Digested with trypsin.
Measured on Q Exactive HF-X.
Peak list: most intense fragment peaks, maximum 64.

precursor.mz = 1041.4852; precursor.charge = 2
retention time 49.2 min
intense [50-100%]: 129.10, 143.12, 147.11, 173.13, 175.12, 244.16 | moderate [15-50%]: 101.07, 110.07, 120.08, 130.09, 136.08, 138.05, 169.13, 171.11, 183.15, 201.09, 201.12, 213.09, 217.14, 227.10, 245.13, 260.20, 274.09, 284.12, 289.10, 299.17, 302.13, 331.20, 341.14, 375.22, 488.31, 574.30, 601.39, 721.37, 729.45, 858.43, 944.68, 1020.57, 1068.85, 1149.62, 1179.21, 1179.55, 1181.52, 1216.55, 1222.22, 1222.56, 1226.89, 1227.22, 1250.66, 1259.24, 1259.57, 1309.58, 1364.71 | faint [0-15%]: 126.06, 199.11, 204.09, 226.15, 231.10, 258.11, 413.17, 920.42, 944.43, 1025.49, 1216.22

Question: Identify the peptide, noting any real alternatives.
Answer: IMVGADSVQC[Carbamidomethyl]YHFGWSPK 99%

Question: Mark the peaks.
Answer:
- Q immonium, 101.07
- H immonium, 110.07
- F immonium, 120.08
- y1-H2O, 129.10
- y1-NH3, 130.09
- Y immonium, 136.08
- y1, 147.11
- a2, 217.14
- y2-H2O, 226.15
- y2, 244.16
- b2, 245.13
- internal DSV-H2O, 284.12
- internal DSV, 302.13
- y3, 331.20
- y5, 574.30
- y6, 721.37
- y7, 858.43
- y9, 1181.52
- y10, 1309.58

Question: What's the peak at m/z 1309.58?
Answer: The m/z 1309.58 peak is y10, meaning the last 10 residues (QCYHFGWSPK), charge 1+.

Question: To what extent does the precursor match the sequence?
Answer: The computed m/z is 1041.4822; the error is therefore +2.9 ppm.

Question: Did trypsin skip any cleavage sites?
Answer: None were missed.